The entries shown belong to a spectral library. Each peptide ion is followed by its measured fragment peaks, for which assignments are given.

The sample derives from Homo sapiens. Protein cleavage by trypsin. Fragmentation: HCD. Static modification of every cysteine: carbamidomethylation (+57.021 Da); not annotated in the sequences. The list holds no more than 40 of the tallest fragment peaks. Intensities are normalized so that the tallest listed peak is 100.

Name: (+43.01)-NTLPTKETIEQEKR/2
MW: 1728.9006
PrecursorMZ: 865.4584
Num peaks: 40
129.102 19
158.056 17 b1
171.076 9
171.113 6 int PT-CO
175.119 20 y1
198.087 8
199.108 6 int PT
213.098 4
216.098 15
230.150 5 int TK
231.108 7 a2
232.140 4
241.093 43 b2-H2O
259.104 81 b2
303.214 17 y2
326.182 8
327.167 4
327.203 16 int PTK
354.177 15 b3-H2O
372.187 5 b3
456.247 5 int PTKE
560.315 11 y4
572.308 5 y9-NH3++
580.816 7 y9++
631.340 6 y10++
670.859 5 y11-H2O++
671.352 6 y5-H2O
679.866 39 y11++
689.356 8 y5
736.407 6 y12++
802.440 7 y6
843.953 8
856.950 6 prec-NH3++
903.487 23 y7
1032.532 26 y8
1160.623 9 y9
1261.681 10 y10
1340.726 5 y11-H2O
1341.711 9 y11-NH3
1358.728 100 y11
How sure: firm